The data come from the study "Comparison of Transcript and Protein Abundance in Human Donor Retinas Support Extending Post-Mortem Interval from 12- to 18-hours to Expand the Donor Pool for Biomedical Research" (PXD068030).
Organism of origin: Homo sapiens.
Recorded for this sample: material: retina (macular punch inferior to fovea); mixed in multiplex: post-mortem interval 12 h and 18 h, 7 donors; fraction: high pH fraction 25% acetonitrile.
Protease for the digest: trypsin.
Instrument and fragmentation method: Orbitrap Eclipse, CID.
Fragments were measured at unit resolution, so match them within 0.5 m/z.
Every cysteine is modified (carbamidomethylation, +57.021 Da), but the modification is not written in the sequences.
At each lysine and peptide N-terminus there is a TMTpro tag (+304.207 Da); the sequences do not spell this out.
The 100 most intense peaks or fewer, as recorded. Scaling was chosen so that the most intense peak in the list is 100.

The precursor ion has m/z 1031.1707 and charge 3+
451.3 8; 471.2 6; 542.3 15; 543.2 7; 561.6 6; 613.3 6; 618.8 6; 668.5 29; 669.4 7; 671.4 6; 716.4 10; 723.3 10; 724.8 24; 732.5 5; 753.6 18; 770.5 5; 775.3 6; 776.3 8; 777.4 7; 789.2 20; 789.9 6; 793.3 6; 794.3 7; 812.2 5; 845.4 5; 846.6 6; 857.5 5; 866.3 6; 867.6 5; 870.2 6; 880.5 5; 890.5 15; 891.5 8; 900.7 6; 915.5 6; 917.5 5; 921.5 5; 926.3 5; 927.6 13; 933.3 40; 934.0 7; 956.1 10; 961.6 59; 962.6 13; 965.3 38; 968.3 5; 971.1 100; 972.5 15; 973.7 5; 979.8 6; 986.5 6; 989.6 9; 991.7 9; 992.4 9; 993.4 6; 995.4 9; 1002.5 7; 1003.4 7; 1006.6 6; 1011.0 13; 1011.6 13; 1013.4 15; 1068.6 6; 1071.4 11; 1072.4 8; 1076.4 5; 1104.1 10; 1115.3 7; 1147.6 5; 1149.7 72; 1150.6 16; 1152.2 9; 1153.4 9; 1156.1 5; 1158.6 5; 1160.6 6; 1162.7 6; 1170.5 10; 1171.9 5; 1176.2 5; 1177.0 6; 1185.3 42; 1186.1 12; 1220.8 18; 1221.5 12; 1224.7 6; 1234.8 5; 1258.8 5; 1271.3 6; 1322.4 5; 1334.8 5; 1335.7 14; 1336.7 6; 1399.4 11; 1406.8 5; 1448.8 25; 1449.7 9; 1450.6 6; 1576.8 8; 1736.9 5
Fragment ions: 723.3 is y6, 794.3 is y7, 1071.4 is y9, 1170.5 is y10, 716.4 is b4, 845.4 is b5, 992.4 is b6, 1335.7 is b9, 668.5 is b9^2, 1448.8 is b10, 753.6 is b11^2, 1576.8 is b12, 789.2 is b12^2, 1736.9 is b13, 961.6 is b15^2, 1011.0 is b16^2, 1149.7 is b18^2, 1185.3 is b19^2, 1220.8 is b20^2, 1399.4 is b23^2, 776.3 is y7-H2O, 1153.4 is y10-NH3, 993.4 is b6 13C, 1072.4 is y9 13C, 1336.7 is b9 13C, 1449.7 is b10 13C
Peptide call: QALVEFEDVLGACNAVNYAADNQIY (90%)
PTMs: only the fixed ones; Molecular formula: C130[13C]7H208N32[15N]2O45S; Theoretical neutral mass: 3090.4929 Da; Error: -0.9 ppm; Share of listed intensity explained: 38%; Taxon: Homo sapiens; Termini: one end was not made by the enzyme; Residues whose order the peaks leave open: Q1-V4, E7-V9, N14-A15, N17-Y18, D21-Q23, I24-Y25